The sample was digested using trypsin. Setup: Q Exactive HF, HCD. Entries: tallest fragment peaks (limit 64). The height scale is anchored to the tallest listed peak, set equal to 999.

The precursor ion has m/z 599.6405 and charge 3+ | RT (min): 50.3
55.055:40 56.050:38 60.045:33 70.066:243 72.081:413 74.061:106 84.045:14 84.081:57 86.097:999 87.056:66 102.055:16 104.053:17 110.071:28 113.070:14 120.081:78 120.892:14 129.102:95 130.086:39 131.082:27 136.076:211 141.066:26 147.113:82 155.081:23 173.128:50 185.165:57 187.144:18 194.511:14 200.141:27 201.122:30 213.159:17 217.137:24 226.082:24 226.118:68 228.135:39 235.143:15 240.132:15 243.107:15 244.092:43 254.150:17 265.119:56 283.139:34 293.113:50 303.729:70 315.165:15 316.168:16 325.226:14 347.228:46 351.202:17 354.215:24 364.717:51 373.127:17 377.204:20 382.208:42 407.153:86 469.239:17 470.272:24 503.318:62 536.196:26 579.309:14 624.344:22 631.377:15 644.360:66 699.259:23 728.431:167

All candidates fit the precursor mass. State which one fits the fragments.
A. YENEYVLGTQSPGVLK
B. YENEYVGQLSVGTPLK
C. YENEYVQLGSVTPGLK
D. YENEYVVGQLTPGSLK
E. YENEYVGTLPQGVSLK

Pick E, YENEYVGTLPQGVSLK.

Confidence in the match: almost certain, 99%
Fragment matches: 147.113: y1; 74.061: y1++; 347.228: y3; 503.318: y5; 631.377: y6; 728.431: y7; 364.717: y7++; 293.113: b2; 407.153: b3; 536.196: b4; 699.259: b5; 129.102: y1-H2O; 130.086: y1-NH3; 265.119: a2; 173.128: int SL-CO; 201.122: int SL; 226.082: int EN-H2O; 226.118: int PQ; 244.092: int EN; 283.139: int PQG; 382.208: int PQGV; 469.239: int PQGVS; 60.045: Imm-S; 70.066: Imm-P; 72.081: Imm-V; 84.045: Imm-E-H2O; 84.081: Imm-K-NH3; 86.097: Imm-L/I; 87.056: Imm-N; 102.055: Imm-E; 136.076: Imm-Y